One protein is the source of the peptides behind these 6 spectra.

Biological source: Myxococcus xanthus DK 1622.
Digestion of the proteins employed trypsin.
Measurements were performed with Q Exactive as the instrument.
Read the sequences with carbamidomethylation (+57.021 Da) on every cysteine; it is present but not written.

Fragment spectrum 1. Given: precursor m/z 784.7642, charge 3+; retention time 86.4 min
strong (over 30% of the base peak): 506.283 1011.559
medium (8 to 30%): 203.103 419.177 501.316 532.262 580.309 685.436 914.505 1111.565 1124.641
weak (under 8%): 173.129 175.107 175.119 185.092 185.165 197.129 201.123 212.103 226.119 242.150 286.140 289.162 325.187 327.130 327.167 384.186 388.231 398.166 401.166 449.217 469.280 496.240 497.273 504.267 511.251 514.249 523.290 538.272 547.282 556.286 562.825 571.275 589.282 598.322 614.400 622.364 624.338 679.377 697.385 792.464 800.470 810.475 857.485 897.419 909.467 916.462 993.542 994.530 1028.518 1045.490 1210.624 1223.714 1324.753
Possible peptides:
1. TTTDIGPTQLTVLPGGDAIIVNR (prob. 99%)
Peak labels: 1011.559 (y10), 506.283 (y10^2), 914.505 (y9), 685.436 (y6), 1124.641 (y11), 419.177 (b4), 501.316 (y4), 532.262 (b5), 203.103 (b2), 1111.565 (b11-H2O), 327.130 (internal PGGD), 857.485 (y8), 614.400 (y5), 388.231 (y3), 175.107 (a2), 504.267 (a5), 497.273 (y10-H2O^2), 398.166 (internal PGGDA), 562.825 (y11^2), 175.119 (y1), 514.249 (b5-H2O), 511.251 (internal PGGDAI), 201.123 (internal TV), 173.129 (internal TV-CO), 1324.753 (y13), 1223.714 (y12), 242.150 (internal QL), 286.140 (b3-H2O), 994.530 (y10-NH3), 327.167 (internal PTQ), 212.103 (internal PGG), 1210.624 (b12-H2O), 325.187 (internal LPGG), 401.166 (b4-H2O), 289.162 (y2), 993.542 (y10-H2O), 185.092 (b2-H2O), 384.186 (internal GPTQ), 800.470 (y7), 1028.518 (b10), 589.282 (b6), 571.275 (b6-H2O)

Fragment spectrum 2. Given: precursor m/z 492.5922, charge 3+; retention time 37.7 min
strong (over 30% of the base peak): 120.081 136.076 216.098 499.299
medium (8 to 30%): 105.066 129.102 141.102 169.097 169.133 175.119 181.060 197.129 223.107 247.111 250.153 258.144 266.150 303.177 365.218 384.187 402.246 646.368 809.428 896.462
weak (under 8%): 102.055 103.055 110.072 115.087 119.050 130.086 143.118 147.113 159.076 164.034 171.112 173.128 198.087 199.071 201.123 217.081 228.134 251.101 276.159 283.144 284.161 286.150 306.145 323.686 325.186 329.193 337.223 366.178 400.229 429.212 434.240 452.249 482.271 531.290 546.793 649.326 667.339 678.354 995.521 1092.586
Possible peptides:
1. SQPAPVSYFPVQR (prob. 99%)
Peak labels: 120.081 (immonium F), 499.299 (y4), 136.076 (immonium Y), 216.098 (b2), 169.133 (internal PV-CO), 250.153 (y4^2), 896.462 (y7), 646.368 (y5), 175.119 (y1), 197.129 (internal PV), 303.177 (y2), 266.150 (internal PAP), 169.097 (internal PA), 402.246 (y3), 384.187 (b4), 365.218 (internal PAPV), 141.102 (internal PA-CO), 809.428 (y6), 223.107 (internal SY-CO), 284.161 (internal PVS), 1092.586 (y9), 323.686 (y5^2), 482.271 (y4-NH3), 649.326 (b7-H2O), 286.150 (y2-NH3), 452.249 (internal PAPVS), 995.521 (y8), 199.071 (b2-NH3), 667.339 (b7), 198.087 (b2-H2O), 366.178 (b4-H2O), 325.186 (internal PVQ), 546.793 (y9^2), 228.134 (internal VQ), 251.101 (internal SY)

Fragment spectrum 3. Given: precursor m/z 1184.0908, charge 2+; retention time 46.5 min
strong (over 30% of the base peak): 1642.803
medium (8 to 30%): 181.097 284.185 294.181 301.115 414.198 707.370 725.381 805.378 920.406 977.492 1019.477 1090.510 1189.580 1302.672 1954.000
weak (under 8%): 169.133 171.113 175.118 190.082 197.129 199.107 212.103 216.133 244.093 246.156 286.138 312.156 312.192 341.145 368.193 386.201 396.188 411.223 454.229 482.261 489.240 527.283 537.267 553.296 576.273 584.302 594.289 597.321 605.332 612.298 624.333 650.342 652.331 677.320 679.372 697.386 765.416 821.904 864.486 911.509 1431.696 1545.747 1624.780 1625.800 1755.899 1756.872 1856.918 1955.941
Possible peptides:
1. GLDGAPTLPNEIVAVDQTSGGEAR (prob. 99%)
Peak labels: 1642.803 (y16), 1090.510 (y11), 1954.000 (y19), 920.406 (y9), 805.378 (y8), 1189.580 (y12), 414.198 (b5), 707.370 (b8-H2O), 977.492 (y19^2), 294.181 (internal PTL-H2O), 1019.477 (y10), 1302.672 (y13), 181.097 (internal PT-H2O), 725.381 (b8), 386.201 (a5), 1755.899 (y17), 341.145 (internal PNE), 697.386 (a8), 199.107 (internal PT), 312.192 (internal PTL), 576.273 (y6), 246.156 (y2), 553.296 (internal PNEIV), 1545.747 (y15), 594.289 (b7-H2O), 171.113 (b2), 612.298 (b7), 821.904 (y16^2), 454.229 (internal LPNE), 677.320 (y7), 175.118 (y1), 652.331 (internal PTLPNE), 624.333 (internal PNEIVA), 286.138 (b3), 584.302 (a7), 1431.696 (y14), 244.093 (internal NE), 212.103 (internal PN), 1624.780 (y16-H2O), 1856.918 (y18), 396.188 (b5-H2O), 489.240 (y5)

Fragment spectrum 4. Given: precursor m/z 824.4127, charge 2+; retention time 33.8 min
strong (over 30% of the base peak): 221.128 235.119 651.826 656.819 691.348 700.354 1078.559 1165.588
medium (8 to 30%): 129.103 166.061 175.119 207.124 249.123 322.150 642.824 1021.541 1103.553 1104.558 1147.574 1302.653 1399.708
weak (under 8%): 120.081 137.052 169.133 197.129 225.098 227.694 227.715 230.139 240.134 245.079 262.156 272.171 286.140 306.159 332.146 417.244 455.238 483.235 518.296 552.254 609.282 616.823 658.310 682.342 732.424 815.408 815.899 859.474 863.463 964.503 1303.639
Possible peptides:
1. TFPHSGGTMTLTLER (prob. 99%)
Peak labels: 235.119 (internal PH), 1165.588 (y11), 700.354 (y13^2), 651.826 (y12^2), 1078.559 (y10), 691.348 (y13-H2O^2), 221.128 (a2), 207.124 (internal PH-CO), 1302.653 (y12), 175.119 (y1), 642.824 (y12-H2O^2), 1147.574 (y11-H2O), 249.123 (b2), 1399.708 (y13), 322.150 (internal PHS), 1021.541 (y9), 225.098 (internal HS), 815.408 (precursor-H2O^2), 863.463 (y7), 120.081 (immonium F), 483.235 (b4), 518.296 (y4), 455.238 (a4), 732.424 (y6), 417.244 (y3), 815.899 (precursor-NH3^2), 609.282 (b6-H2O), 964.503 (y8), 552.254 (b5-H2O)

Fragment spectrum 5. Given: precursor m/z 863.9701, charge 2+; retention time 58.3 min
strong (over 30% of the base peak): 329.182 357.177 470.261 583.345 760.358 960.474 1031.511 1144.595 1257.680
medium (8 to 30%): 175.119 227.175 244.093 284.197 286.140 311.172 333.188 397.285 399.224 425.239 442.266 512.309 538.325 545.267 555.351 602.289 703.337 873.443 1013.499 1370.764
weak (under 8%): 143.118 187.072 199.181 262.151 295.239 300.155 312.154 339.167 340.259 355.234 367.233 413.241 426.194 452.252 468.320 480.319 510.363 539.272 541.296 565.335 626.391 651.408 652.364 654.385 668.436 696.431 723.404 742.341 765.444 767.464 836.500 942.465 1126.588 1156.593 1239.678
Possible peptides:
1. ADGLILIASLGTGPDASR (prob. 99%)
Peak labels: 1031.511 (y11), 760.358 (y8), 1144.595 (y12), 960.474 (y10), 1257.680 (y13), 357.177 (b4), 470.261 (b5), 329.182 (a4), 583.345 (b6), 333.188 (y3), 244.093 (b3), 602.289 (y6), 873.443 (y9), 442.266 (a5), 284.197 (internal GLI), 703.337 (y7), 399.224 (internal DGLI), 1370.764 (y14), 286.140 (internal DGL), 555.351 (a6), 545.267 (y5), 227.175 (internal LI), 175.119 (y1), 1013.499 (y11-H2O), 696.431 (b7), 452.252 (b5-H2O), 199.181 (internal LI-CO), 565.335 (b6-H2O), 339.167 (b4-H2O), 262.151 (y2), 668.436 (a7), 742.341 (y8-H2O), 187.072 (b2), 942.465 (y10-H2O), 1126.588 (y12-H2O), 340.259 (internal LIL), 1239.678 (y13-H2O), 767.464 (b8)

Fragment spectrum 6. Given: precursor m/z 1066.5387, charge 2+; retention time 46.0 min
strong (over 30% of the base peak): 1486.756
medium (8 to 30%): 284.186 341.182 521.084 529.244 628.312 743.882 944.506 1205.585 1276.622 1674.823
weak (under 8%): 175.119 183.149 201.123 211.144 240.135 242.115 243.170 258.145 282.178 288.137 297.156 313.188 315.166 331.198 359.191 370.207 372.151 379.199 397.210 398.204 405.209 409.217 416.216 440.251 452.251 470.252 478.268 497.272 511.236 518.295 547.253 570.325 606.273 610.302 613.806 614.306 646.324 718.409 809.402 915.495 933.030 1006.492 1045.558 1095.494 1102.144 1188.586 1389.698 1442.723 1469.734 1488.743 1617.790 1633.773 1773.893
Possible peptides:
1. VTGTVGMPIACTPETVITER (prob. 99%)
Peak labels: 1486.756 (y13), 1276.622 (y11), 1674.823 (y15), 944.506 (y8), 1205.585 (y10), 341.182 (b4-H2O), 628.312 (b7-H2O), 743.882 (y13^2), 1045.558 (y9), 497.272 (b6-H2O), 183.149 (internal PI-CO), 1617.790 (y14), 405.209 (y3), 518.295 (y4), 175.119 (y1), 201.123 (b2), 359.191 (b4), 1389.698 (y12), 240.135 (b3-H2O), 211.144 (internal PI), 718.409 (y6), 440.251 (b5-H2O), 646.324 (b7), 258.145 (b3), 288.137 (internal VGM), 315.166 (internal GTVG), 1773.893 (y16), 809.402 (y14^2), 1469.734 (y13-NH3), 1188.586 (b12), 331.198 (a4)

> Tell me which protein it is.
Uncharacterized protein (MXAN_4641, Q1D3G6).

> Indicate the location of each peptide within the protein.
TFPHSGGTMTLTLER (80-94), SQPAPVSYFPVQR (124-136), VTGTVGMPIACTPETVITER (185-204), TTTDIGPTQLTVLPGGDAIIVNR (233-255), ADGLILIASLGTGPDASR (296-313), GLDGAPTLPNEIVAVDQTSGGEAR (467-490).

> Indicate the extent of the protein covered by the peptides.
113 of 533 amino acid residues (21%).